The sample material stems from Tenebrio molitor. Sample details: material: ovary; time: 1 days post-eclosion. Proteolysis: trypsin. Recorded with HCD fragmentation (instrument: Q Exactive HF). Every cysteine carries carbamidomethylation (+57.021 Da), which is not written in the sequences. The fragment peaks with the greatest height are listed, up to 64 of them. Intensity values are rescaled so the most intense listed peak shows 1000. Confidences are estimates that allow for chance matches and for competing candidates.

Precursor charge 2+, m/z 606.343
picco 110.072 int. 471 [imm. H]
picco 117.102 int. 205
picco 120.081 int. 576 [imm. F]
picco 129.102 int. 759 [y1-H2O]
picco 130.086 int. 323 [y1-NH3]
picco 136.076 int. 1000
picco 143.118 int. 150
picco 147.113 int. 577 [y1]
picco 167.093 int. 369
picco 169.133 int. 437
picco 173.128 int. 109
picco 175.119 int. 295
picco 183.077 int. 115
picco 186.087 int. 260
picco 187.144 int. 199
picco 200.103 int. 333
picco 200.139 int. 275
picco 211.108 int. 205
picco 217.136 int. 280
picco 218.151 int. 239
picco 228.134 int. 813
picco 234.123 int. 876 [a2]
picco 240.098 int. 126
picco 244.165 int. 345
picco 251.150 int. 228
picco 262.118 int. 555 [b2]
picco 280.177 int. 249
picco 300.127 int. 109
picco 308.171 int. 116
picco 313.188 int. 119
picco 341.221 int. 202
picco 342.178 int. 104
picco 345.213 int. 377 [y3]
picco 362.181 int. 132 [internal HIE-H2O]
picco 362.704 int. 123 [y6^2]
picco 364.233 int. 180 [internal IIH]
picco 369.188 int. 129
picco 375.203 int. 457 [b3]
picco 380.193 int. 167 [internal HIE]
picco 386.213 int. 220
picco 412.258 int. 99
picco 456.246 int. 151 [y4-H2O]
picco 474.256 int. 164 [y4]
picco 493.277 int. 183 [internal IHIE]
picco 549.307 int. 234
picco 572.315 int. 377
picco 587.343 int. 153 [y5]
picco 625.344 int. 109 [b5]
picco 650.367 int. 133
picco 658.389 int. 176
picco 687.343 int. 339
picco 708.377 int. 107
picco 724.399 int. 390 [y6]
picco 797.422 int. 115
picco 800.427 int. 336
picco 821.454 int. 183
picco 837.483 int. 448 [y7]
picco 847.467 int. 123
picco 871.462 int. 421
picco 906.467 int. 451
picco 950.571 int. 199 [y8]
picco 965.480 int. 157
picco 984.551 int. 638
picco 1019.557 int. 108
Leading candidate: NFIIHIEPTK
Conf.: high
Mods: none
Formula: C57H90N14O15
Calculated monoisotopic mass: 1210.6710 Da
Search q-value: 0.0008
Observed mass: 1210.671 Da